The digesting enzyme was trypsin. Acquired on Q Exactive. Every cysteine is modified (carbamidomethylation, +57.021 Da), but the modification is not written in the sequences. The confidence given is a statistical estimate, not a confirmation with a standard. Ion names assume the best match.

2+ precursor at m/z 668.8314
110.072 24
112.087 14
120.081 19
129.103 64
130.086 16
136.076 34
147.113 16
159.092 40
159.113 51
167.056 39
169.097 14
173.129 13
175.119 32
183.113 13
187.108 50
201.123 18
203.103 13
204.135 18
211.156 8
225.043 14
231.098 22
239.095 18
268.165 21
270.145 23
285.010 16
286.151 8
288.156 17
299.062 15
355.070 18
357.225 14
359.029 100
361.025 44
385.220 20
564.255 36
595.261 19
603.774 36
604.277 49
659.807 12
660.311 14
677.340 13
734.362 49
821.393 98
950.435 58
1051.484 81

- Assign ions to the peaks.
  imm R-NH3	112.087
a2	159.113
b2-H2O	169.097
y1	175.119
b2	187.108
b3-H2O	268.165
internal-SVT-H2O	270.145
y2-NH3	286.151
internal-SVT	288.156
y4	564.255
y5	677.340
y6	734.362
y7	821.393
y8	950.435
y9	1051.484

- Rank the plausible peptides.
  VSVTQ(deam)SGLTCQR
Match probability: 99%

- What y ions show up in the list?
  y1, y4, y5, y6, y7, y8 and y9.